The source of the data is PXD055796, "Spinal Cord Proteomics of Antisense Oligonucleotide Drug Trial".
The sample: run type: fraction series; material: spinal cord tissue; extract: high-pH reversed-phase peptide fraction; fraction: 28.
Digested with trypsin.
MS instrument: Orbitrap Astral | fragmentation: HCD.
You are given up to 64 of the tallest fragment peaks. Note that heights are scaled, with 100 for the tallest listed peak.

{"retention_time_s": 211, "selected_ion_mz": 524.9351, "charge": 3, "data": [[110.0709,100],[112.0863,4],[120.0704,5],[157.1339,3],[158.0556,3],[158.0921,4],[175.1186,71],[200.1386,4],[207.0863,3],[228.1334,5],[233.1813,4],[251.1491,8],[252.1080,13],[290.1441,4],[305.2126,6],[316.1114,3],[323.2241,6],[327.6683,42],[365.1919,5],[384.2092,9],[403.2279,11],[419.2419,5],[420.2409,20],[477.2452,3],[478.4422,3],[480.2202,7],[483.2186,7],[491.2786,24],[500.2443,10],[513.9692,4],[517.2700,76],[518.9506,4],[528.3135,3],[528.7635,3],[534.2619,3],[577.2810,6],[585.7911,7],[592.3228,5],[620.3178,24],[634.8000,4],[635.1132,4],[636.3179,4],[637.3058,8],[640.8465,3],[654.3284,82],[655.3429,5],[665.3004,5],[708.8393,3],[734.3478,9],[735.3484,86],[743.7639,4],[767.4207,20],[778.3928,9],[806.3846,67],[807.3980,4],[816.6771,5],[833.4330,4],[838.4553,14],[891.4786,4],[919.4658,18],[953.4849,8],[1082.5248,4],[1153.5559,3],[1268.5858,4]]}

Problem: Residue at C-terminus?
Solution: R, arginine.

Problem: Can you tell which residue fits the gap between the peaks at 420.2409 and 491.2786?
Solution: It works out to 71.0377, which fits alanine (A) (residue mass 71.0371).

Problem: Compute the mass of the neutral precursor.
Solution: The calculation (m/z − 1.00728) × 3 returns 1571.783 Da.

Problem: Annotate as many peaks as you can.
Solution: 110.0709 [H immonium], 112.0863 [R-NH3 immonium], 158.0921 [y1-NH3], 175.1186 [y1], 200.1386 [internal-NL-CO], 228.1334 [internal-NL], 251.1491 [internal-LH], 252.1080 [internal-HN], 290.1441 [y2], 305.2126 [whole tag], 316.1114 [internal-AED], 327.6683 [y5++], 365.1919 [internal-LHN], 384.2092 [y6++], 403.2279 [y3], 420.2409 [b1], 477.2452 [y8++], 480.2202 [internal-HNLD], 491.2786 [b2], 500.2443 [y4-NH3], 517.2700 [y4], 528.7635 [b7++], 577.2810 [y10++], 585.7911 [b8++], 592.3228 [a3], 620.3178 [b3], 636.3179 [y5-H2O], 637.3058 [y5-NH3], 654.3284 [y5], 735.3484 [b4], 767.4207 [y6], 778.3928 [a5], 806.3846 [b5], 838.4553 [y7], 919.4658 [b6], 953.4849 [y8], 1082.5248 [y9], 1153.5559 [y10]

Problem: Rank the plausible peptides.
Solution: (tmtpro)-DAEDALHNLDR - confident

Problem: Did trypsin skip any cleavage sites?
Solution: Missed cleavages: none.